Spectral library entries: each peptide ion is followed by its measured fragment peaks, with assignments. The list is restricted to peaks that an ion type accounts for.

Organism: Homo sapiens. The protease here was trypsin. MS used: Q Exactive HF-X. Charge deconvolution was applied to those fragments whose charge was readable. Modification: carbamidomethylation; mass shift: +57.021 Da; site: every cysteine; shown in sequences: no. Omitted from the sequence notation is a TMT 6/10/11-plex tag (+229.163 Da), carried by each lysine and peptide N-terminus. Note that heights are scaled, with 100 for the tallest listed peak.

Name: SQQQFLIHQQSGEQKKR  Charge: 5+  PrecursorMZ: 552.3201
<peaks>
2168.247 = 5 (y14-NH3)
2057.209 = 8 (y13)
1910.139 = 12 (y12)
1797.055 = 21 (y11)
1780.031 = 2 (y11-NH3)
1683.970 = 100 (y10)
1666.946 = 9 (y10-NH3)
1546.911 = 52 (y9)
1529.885 = 32 (y9-NH3)
1418.852 = 28 (y8)
1401.829 = 9 (y8-NH3)
1290.794 = 14 (y7)
1203.761 = 3 (y6)
1017.696 = 6 (y4)
961.534 = 5 (b6)
944.509 = 2 (b6-NH3)
848.448 = 11 (b5)
831.423 = 3 (b5-NH3)
764.951 = 3 (y9-H2O²⁺)
701.380 = 23 (b4)
684.353 = 6 (b4-NH3)
673.384 = 4 (a4)
573.321 = 29 (b3)
556.294 = 4 (b3-NH3)
545.327 = 3 (a3)
445.262 = 23 (b2)
417.267 = 3 (a2)
317.203 = 10 (b1)
266.126 = 6 (HQ internal)
261.161 = 3 (FL internal)
251.151 = 7 (IH internal)
233.166 = 4 (FL-CO internal)
230.171 = 15 (whole tag)
175.119 = 6 (y1)
120.081 = 26 (imm. F)
110.072 = 30 (imm. H)
101.071 = 13 (imm. Q)
</peaks>
How sure: 99%

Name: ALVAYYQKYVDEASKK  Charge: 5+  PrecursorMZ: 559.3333
<peaks>
2046.190 = 16 (y11)
1883.126 = 15 (y10)
1866.099 = 8 (y10-NH3)
1755.067 = 18 (y9)
1558.906 = 4 (b9)
1397.808 = 11 (y8)
1395.844 = 14 (b8)
1234.744 = 14 (y7)
1135.675 = 54 (y6)
1020.648 = 20 (y5)
891.605 = 14 (y4)
820.568 = 7 (y3)
747.462 = 21 (b5)
719.466 = 4 (a5)
649.389 = 13 (YQK internal)
584.398 = 53 (b4)
513.361 = 28 (b3)
414.292 = 20 (b2)
376.277 = 48 (y1)
301.208 = 9 (b1)
230.171 = 64 (whole tag)
136.076 = 100 (imm. Y)
</peaks>
How sure: 99%

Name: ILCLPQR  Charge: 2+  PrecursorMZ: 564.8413
<peaks>
1128.679 = 40 (precursor)
786.431 = 10 (y6)
729.456 = 10 (b4)
701.460 = 4 (a4)
673.348 = 4 (y5)
616.371 = 23 (b3)
588.376 = 4 (a3)
513.315 = 2 (y4)
456.339 = 10 (b2)
400.231 = 7 (y3)
383.205 = 18 (y3-NH3)
343.255 = 12 (b1)
315.260 = 10 (a1)
286.152 = 3 (y2-NH3)
230.171 = 100 (whole tag)
175.119 = 19 (y1)
158.093 = 3 (y1-NH3)
133.043 = 4 (imm. C(cam))
112.087 = 3 (imm. R-NH3)
101.071 = 3 (imm. Q)
</peaks>
How sure: 95%